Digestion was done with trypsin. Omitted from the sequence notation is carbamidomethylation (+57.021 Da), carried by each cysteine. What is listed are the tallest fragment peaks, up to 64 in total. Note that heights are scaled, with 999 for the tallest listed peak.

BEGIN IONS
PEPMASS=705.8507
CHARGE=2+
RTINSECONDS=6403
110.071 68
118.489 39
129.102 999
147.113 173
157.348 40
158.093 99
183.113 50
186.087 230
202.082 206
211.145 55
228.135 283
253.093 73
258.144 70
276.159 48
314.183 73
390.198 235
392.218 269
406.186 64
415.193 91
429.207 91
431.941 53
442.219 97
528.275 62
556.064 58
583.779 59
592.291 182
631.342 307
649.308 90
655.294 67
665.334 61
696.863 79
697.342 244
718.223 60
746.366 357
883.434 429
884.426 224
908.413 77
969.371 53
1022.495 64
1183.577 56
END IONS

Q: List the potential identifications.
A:
  INSNVHN(deam)GAINEK	confident, 99%

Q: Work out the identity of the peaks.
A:
110.071  H immonium
129.102  y1-18
147.113  y1
202.082  internal NS
228.135  b2
253.093  internal HN(deam)
258.144  y2-18
276.159  y2
390.198  y3
415.193  internal NSNV
429.207  b4
442.219  y8(2+)
528.275  b5
583.779  y11-17(2+)
592.291  y11(2+)
631.342  y6
649.308  y12(2+)
665.334  b6
697.342  precursor-17(2+)
746.366  y7
883.434  y8
908.413  b9
1183.577  y11

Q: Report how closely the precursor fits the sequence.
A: theoretical_mz=705.8522; error=-2.2 ppm.

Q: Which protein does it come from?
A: Cytotoxin associated protein A (cagA, F8V3M1, Helicobacter pylori), residues 1100 to 1112.

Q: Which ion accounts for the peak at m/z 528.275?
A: m/z 528.275 is assigned as b5, that is, the first 5 residues (INSNV), charge 1+.